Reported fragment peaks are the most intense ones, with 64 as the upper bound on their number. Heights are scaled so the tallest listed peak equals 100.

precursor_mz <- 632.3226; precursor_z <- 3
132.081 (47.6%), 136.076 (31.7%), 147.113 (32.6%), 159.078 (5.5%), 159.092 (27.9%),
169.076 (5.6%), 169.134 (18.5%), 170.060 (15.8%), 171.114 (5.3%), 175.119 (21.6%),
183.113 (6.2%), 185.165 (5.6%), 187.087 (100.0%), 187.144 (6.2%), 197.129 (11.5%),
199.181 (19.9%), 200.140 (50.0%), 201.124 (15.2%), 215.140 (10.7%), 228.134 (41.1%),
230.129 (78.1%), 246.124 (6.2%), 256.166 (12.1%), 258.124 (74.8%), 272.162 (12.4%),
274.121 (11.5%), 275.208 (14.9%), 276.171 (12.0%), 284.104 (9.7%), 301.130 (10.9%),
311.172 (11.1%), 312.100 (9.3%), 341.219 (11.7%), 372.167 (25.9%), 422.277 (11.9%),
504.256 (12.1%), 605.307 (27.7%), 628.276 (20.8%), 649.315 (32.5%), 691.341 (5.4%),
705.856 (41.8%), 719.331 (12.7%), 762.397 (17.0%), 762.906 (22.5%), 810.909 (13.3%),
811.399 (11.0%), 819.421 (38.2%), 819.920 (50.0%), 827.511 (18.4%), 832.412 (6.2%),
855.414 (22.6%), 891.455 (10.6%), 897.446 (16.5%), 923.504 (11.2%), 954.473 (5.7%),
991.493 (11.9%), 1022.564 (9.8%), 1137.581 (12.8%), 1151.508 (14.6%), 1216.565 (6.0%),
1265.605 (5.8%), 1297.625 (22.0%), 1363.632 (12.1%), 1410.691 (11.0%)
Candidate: AWNLIC[Carbamidomethyl]DVSREEFKK
Certainty: 99%
Modified residues: carbamidomethylation on C6; Formula: C84H131N23O25S; Monoisotopic mass: 1893.9407 Da; Precursor mass error: +2.8 ppm; Species: Mus musculus
Marked peaks:
147.11	y1 +K
275.21	y2 +K
422.28	y3 +F
923.50	y7
1022.56	y8 +V
1137.58	y9 +D
1297.63	y10 +C[Carbamidomethyl]
649.32	y10²⁺
705.86	y11²⁺ +I
762.40	y12²⁺ +L
819.42	y13²⁺ +N
258.12	b2 +AW
372.17	b3 +N
810.91	y13-NH3²⁺
230.13	a2
341.22	internal-NLI
159.09	imm W
819.92	y13²⁺ iso1

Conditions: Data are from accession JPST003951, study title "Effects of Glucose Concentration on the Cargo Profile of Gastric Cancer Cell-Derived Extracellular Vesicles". Sampled organism(s): Mus musculus. EVs isolated from conditioned media of GAN-KP cells; proteins analysed by LC-MS/MS on a Q Exactive and searched against SwissProt Mus musculus. The sample: strain: GAN-KP gastric cancer cells; material: extracellular vesicles from conditioned medium. Proteins were digested with trypsin. Note that the instrument was Q Exactive.